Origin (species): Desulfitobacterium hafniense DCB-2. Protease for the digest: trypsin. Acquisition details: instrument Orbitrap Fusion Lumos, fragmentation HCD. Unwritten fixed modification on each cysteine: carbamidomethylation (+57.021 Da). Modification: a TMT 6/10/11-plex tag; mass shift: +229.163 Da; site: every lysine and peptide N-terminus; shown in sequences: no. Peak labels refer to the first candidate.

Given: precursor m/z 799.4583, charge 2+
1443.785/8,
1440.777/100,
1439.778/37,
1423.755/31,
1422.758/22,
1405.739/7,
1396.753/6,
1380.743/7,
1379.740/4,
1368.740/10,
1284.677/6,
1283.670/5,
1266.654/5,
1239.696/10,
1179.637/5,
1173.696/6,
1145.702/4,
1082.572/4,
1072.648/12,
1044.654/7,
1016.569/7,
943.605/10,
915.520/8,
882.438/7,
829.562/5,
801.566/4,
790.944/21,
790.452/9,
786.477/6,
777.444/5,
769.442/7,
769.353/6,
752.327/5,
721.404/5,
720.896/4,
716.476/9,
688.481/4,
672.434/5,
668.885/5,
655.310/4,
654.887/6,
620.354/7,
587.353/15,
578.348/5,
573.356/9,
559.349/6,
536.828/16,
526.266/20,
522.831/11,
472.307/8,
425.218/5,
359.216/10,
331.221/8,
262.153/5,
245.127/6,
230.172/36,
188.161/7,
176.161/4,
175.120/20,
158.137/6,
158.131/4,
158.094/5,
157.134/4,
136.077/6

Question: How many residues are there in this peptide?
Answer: It has 9 residues.

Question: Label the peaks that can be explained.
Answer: 136.08 (immonium Y) | 158.09 (y1-NH3) | 175.12 (y1) | 230.17 (tag ion) | 245.13 (y2-NH3) | 262.15 (y2) | 331.22 (a1) | 359.22 (b1) | 425.22 (y3) | 472.31 (b4^2) | 526.27 (y4) | 536.83 (b5^2) | 578.35 (b6-H2O^2) | 587.35 (b6^2) | 620.35 (y8^2) | 655.31 (y5) | 668.89 (b7^2) | 688.48 (a2) | 716.48 (b2) | 752.33 (y6-NH3) | 769.35 (y6) | 790.45 (precursor-H2O^2) | 790.94 (precursor-NH3^2) | 801.57 (a3) | 829.56 (b3) | 882.44 (y7) | 943.61 (b4) | 1044.65 (a5) | 1072.65 (b5) | 1145.70 (a6) | 1173.70 (b6) | 1239.70 (y8)

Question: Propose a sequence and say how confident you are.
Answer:
1. EKLNETYSR	0.99